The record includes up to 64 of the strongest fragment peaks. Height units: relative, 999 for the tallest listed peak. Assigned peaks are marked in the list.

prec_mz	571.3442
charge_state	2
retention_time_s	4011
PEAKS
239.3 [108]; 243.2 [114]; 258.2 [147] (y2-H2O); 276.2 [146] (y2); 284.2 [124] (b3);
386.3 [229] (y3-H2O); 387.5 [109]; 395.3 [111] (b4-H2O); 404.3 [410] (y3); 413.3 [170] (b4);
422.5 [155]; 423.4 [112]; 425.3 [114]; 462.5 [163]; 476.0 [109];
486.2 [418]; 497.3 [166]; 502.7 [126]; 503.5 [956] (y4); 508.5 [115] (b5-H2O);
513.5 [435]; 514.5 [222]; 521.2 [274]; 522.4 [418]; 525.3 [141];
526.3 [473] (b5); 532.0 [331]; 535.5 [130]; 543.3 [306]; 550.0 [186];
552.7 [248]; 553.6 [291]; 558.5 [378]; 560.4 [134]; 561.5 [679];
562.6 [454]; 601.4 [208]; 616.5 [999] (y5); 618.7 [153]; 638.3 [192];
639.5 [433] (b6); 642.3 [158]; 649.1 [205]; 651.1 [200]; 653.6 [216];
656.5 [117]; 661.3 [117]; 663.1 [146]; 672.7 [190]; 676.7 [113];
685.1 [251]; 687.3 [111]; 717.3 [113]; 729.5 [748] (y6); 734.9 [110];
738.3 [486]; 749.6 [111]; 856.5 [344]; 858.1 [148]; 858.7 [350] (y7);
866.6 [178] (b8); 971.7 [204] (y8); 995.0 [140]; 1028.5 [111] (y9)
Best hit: LGLELLVQEK
Reliability: 0.99
Other contenders: none close
Modified residues: none
Elemental formula: C52H92N12O16
Precursor mass error: -1.4 ppm
Explained intensity: 37%
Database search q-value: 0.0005
Neutral mass: 1140.674 Da

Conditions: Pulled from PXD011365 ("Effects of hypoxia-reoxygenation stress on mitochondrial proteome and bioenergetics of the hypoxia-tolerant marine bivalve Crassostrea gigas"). Species of origin: Magallana gigas. Sample conditions: material: gill mitochondria. The proteins had been digested by trypsin. Fragmentation type: CID. Fragments were measured at unit resolution, so match them within 0.5 m/z.